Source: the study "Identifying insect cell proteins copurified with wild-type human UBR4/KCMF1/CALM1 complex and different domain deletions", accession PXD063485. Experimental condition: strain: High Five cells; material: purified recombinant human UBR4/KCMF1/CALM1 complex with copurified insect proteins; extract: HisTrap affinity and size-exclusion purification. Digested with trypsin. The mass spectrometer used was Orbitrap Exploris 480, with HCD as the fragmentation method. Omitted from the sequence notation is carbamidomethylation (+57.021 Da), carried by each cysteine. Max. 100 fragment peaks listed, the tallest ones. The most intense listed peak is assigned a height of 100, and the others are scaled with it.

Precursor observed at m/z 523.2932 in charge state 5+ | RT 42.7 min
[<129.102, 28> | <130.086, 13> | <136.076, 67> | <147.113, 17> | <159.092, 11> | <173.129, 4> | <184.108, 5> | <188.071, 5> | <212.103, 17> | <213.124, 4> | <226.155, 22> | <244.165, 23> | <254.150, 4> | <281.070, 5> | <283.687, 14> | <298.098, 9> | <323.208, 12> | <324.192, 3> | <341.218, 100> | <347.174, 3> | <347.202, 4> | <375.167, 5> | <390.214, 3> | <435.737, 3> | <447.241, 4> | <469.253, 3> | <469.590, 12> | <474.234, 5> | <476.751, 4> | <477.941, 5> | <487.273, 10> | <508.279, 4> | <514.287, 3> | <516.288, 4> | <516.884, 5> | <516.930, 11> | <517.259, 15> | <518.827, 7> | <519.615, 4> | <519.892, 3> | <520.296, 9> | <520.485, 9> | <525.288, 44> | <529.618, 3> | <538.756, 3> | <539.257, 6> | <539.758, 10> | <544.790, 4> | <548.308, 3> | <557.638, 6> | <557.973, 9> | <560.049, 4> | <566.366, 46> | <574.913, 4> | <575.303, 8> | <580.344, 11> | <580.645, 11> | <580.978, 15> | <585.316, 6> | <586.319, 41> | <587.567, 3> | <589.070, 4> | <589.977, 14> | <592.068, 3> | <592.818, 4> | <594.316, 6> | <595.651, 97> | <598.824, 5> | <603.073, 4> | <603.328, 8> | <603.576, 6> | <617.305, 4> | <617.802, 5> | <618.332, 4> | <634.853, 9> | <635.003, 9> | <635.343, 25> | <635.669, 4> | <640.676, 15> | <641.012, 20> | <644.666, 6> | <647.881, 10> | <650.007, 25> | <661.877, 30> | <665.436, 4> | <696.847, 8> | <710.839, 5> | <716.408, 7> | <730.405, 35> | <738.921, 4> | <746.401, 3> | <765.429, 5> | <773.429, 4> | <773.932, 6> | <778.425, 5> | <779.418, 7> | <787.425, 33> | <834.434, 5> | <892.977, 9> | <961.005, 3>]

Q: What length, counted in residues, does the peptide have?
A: It has 21 residues.

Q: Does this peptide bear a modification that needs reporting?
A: No, none.

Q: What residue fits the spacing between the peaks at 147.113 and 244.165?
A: Taking the difference yields 97.052, in agreement with proline (P), residue mass 97.053.

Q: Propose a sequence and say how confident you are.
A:
* QLLRRHQNLYHNPNYVPKPPK | 99%

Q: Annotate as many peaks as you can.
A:
147.113	y1
244.165	y2
341.218	y3
566.366	y5
283.687	y5^2+
665.436	y6
520.296	y9^2+
347.202	y9^3+
580.344	b9^2+
661.877	b10^2+
730.405	b11^2+
487.273	b11^3+
787.425	b12^2+
525.288	b12^3+
557.638	b13^3+
892.977	b14^2+
595.651	b14^3+
650.007	b15^3+
129.102	y1-H2O
130.086	y1-NH3
226.155	y2-H2O
323.208	y3-H2O
324.192	y3-NH3
778.425	b12-H2O^2+
519.892	prec-NH3^5+
184.108	int NP-CO
212.103	int NP
375.167	int PNY
474.234	int PNYV
136.076	imm(Y)
557.973	b13^3+ M+1

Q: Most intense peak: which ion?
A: At m/z 341.218: y3, corresponding to the last 3 residues (PPK), charge 1+.

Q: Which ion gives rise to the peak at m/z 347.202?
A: At m/z 347.202: y9^3+, corresponding to the last 9 residues (PNYVPKPPK), charge 3+.

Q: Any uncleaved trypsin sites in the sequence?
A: 2 skipped, after R4 and R5.

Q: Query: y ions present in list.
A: y1, y2, y3, y5, y6 and y9.